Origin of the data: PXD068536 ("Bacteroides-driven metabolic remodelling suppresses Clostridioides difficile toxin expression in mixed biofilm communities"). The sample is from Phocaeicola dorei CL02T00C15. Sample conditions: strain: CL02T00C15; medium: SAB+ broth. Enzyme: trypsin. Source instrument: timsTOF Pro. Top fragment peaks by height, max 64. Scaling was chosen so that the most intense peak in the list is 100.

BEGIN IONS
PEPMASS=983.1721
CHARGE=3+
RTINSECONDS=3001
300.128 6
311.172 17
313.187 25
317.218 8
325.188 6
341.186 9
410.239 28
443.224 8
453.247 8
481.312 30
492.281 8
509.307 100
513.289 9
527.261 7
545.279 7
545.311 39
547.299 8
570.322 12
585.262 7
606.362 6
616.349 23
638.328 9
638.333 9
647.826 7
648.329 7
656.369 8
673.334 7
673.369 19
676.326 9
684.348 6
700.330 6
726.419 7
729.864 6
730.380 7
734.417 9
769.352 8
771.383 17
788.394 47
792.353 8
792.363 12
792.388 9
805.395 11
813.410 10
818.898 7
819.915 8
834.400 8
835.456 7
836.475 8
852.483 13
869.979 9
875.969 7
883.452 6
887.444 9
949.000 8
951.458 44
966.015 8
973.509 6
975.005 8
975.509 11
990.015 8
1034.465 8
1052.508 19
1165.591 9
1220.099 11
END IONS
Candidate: VVNPVPQTTFTGENGLQLTYN(+0.98)GAPMLGK, firm
Molecular formula: C131H207N33O42S | Theoretical neutral mass: 2946.4797 Da | Precursor mass error: +5.0 ppm | Order not shown by the fragments: V1-N3, T8-Q17, P24-M25, L26-K28
Peak labels: 509.31 is b5; 788.39 is y8; 951.46 is y9; 545.31 is y5; 481.31 is a5; 410.24 is b4; 313.19 is b3; 616.35 is y6; 1052.51 is y10; 673.37 is y7; 311.17 is VNP internal; 1220.10 is y23^2+; 638.33 is y12-H2O^2+; 1165.59 is y11; 676.33 is PQTTFT internal; 734.42 is b7; 317.22 is y3; 492.28 is b5-NH3; 606.36 is b6; 325.19 is VPQ internal